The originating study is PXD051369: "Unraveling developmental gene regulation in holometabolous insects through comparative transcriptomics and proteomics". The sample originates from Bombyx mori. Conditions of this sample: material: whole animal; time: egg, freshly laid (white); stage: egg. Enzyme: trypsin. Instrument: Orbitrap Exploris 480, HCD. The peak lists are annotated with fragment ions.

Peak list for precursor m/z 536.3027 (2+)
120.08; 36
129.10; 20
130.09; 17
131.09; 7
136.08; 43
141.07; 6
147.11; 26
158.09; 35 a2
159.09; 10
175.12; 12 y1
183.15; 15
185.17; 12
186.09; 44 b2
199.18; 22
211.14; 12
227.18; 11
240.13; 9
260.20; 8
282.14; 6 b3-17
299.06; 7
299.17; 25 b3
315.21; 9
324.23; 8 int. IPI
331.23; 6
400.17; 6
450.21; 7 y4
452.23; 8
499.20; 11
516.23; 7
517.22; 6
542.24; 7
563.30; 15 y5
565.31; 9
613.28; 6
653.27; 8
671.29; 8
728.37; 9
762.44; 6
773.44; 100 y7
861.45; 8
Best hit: NAIPIIMSGR - almost certain, 99%
Mods: none
Mass error: +0.2 ppm
Share of listed intensity explained: 40%
Bond coverage: 5 of 9
Precursor neutral mass: 1070.591 Da